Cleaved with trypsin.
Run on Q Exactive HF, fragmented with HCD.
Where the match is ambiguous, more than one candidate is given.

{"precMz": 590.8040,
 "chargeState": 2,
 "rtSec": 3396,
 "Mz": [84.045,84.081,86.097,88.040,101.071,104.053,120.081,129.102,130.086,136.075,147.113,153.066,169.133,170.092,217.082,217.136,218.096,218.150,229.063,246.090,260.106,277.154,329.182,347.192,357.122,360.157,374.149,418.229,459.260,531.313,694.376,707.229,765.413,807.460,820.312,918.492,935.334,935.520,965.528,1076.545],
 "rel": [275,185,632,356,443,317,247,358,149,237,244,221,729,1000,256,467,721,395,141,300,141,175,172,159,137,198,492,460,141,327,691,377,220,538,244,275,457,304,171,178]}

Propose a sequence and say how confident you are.
NMQIYLAEAK
Match probability: 0.99

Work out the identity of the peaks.
84.045: immonium E-H2O, 84.081: immonium K-NH3, 86.097: immonium L/I, 101.071: immonium Q, 104.053: immonium M, 129.102: y1-H2O, 130.086: y1-NH3, 136.075: immonium Y, 147.113: y1, 218.096: a2, 218.150: y2, 229.063: b2-NH3, 246.090: b2, 260.106: internal MQ, 277.154: internal IY, 329.182: y3-H2O, 347.192: y3, 357.122: b3-NH3, 374.149: b3, 418.229: y4, 459.260: y8-H2O²⁺, 531.313: y5, 694.376: y6, 807.460: y7, 918.492: y8-NH3, 935.520: y8

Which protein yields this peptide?
Putative RagB/SusD domain protein (PBR_0605, D8DZJ9), residues 136 to 145.

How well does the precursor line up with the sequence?
Compared with the calculated m/z (590.8052), the error amounts to -2.0 ppm.

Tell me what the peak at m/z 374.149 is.
For m/z 374.149, the assignment is b3: the first 3 residues (NMQ), charge 1+.